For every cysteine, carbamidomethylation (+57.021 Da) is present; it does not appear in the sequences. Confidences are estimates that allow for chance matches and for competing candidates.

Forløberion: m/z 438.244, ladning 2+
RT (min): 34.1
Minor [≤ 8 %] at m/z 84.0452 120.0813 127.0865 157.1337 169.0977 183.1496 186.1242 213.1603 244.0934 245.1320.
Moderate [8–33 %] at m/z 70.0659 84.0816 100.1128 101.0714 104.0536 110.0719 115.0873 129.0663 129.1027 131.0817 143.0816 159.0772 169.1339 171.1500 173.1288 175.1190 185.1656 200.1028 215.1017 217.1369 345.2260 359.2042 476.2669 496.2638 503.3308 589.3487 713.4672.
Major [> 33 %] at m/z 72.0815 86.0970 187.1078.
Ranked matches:
* SAQIMGLR (confidence 99%)
Mods: none
Calculated mass: 874.4695 Da
Share of listed intensity explained: 35%
Bonds covered: 5 of 7
Protein: RimK family alpha-L-glutamate ligase (NMQ05_08345, A0ACD4BB04)
Observed mass: 874.473 Da
Order not fixed by the main ion series: S1-A2, G6-L7
Explained peaks:
* 175.12 = y1
* 345.23 = y3
* 476.27 = y4
* 589.35 = y5
* 359.20 = y6 2+
* 159.08 = b2
* 131.08 = a2
* 84.05 = imm Q-NH3
* 86.10 = imm L/I
* 101.07 = imm Q
* 104.05 = imm M

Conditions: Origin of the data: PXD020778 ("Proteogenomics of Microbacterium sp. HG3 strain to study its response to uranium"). organism=Microbacterium sp. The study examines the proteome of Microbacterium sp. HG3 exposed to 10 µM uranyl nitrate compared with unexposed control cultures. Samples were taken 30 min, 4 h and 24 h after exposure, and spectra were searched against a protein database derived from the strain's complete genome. Sample details: strain: HG3. Peptides were generated by digestion with trypsin. Source instrument: Q Exactive HF.